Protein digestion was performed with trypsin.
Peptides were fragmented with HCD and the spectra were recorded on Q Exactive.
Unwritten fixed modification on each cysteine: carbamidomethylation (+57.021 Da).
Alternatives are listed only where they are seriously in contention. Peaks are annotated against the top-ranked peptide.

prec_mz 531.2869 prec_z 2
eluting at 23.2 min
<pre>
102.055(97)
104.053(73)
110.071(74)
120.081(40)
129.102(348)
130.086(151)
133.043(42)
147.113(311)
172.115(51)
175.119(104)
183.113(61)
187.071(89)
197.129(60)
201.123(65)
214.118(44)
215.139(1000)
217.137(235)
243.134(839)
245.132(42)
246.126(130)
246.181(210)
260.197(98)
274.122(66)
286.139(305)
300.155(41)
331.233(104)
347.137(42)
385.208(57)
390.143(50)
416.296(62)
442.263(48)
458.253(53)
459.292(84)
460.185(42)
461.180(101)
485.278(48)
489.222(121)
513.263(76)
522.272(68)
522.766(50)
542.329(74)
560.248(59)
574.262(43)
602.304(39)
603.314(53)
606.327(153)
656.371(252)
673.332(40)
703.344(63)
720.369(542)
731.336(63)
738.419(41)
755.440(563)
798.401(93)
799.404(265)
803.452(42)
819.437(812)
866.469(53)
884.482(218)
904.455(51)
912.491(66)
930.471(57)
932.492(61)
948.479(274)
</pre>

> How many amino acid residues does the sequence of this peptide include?
Peptide length = 9 residues.

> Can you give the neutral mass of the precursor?
1060.559 Da, where the mass equals 2 times (m/z − 1.00728).

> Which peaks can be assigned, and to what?
147.11 = y1 +K; 260.20 = y2 +L; 331.23 = y3 +A; 459.29 = y4 +Q; 606.33 = y5 +M(ox); 720.37 = y6 +N; 819.44 = y7 +V; 948.48 = y8 +E; 243.13 = b2 +LE; 731.34 = b6; 129.10 = y1-18; 130.09 = y1-17; 442.26 = y4-17; 542.33 = y5-64; 656.37 = y6-64; 703.34 = y6-17; 755.44 = y7-64; 884.48 = y8-64; 930.47 = y8-18; 215.14 = a2; 214.12 = int. VN; 347.14 = int. M(ox)QA; 390.14 = int. NM(ox)Q; 461.18 = int. NM(ox)QA; 102.06 = immonium E; 104.05 = immonium M

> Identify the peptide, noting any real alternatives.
{"LEVNM(ox)QALK": "99%"}

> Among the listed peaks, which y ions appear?
y1, y2, y3, y4, y5, y6, y7 and y8.